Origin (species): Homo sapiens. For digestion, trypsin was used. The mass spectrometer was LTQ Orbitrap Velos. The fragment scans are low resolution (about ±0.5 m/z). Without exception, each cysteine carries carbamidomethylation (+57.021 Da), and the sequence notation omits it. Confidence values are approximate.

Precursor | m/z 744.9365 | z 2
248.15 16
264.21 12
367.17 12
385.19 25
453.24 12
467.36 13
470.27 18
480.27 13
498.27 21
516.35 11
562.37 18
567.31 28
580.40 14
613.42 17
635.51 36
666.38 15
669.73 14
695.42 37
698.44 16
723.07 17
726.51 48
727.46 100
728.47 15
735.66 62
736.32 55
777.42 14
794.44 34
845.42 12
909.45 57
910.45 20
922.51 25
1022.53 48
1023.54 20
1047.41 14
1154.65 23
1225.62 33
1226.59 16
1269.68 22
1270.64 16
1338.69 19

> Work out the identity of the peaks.
264.21 y2 | 467.36 b4 | 480.27 y4 | 562.37 b5-H2O | 567.31 y5 | 580.40 b5 | 613.42 b11++ | 635.51 y11++ | 666.38 y6 | 695.42 b6 | 735.66 precursor-H2O++ | 777.42 y7-NH3 | 794.44 y7 | 909.45 y8 | 910.45 y8 13C | 922.51 b8 | 1022.53 y9 | 1023.54 y9 13C | 1154.65 y10 | 1225.62 b11 | 1226.59 b11 13C | 1269.68 y11 | 1270.64 y11 13C | 1338.69 b12

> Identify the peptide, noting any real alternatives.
{"SK[Label:2H(4)]DK[Label:2H(4)]LDQVSSEIK[Label:2H(4)]": 0.99}